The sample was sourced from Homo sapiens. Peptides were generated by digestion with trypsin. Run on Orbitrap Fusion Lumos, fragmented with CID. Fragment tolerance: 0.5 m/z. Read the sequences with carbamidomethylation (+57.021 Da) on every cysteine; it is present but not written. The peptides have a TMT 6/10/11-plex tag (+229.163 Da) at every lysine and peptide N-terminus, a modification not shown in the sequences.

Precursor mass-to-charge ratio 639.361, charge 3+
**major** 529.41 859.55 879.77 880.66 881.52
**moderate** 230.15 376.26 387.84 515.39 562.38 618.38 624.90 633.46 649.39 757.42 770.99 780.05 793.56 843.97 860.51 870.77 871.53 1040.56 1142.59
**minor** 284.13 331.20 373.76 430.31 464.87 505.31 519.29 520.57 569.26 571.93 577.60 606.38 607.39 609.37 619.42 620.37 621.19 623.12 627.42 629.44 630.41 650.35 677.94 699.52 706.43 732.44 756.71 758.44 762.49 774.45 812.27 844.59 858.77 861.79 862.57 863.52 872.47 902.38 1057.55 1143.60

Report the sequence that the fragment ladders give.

Precursor m/z 639.361 at 3+ works out to 1915.061 Da neutral mass.

y series from the C-terminal end, starting value H2O + H+ (19.018):
y1 376.26: +357.24 = K(+229.16)
y2 505.31: +129.05 = E
y3 562.38: +57.07 = G
y4 649.39: +87.01 = S
y5 762.49: +113.10 = L/I
y6 859.55: +97.06 = P
y? 1142.59: +283.04 = a gap that could be P + W
Gap between the last y ion and the whole peptide (MH+): 773.48 = a gap (residues unknown)

Here is the b series, read from the N-terminus and starting from a proton (1.007):
b1 331.20: +330.19 = T with the terminal +229.16
b3 519.29: +188.09 = a gap that could be G + M, or S + T
b4 618.38: +99.09 = V
b5 774.45: +156.07 = R
b6 871.53: +97.08 = P
b? 1057.55: +186.02 = a gap that could be W, or A + D, or E + G, or S + V

Partial sequence: T[188.09 Da]VRP[186.02 Da]PLSGEK. Leu and Ile weigh the same, so both are written L.

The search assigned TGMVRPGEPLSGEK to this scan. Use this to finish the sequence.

188.09: GM, 188.062 by calculation
186.02: GE, 186.064 by calculation
Calculated mass 1915.060 Da; observed 1915.061 Da.

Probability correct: 99%
Fragment matches: 331.20 -> b1 | 376.26 -> y1 | 387.84 -> b5^2 | 430.31 -> y6^2 | 464.87 -> b7^2 | 505.31 -> y2 | 519.29 -> b3 | 529.41 -> b8^2 | 562.38 -> y3 | 571.93 -> y9^2 | 618.38 -> b4 | 619.42 -> b4+i | 633.46 -> p-H2O^3 | 649.39 -> y4 | 650.35 -> y4+i | 677.94 -> b11^2 | 699.52 -> y11^2 | 706.43 -> b12^2 | 757.42 -> b5-NH3 | 758.44 -> b5-NH3+i | 762.49 -> y5 | 770.99 -> b13^2 | 774.45 -> b5 | 793.56 -> y13^2 | 859.55 -> y6 | 860.51 -> y6+i | 871.53 -> b6 | 1040.56 -> b8-NH3 | 1057.55 -> b8 | 1142.59 -> y9 | 1143.60 -> y9+i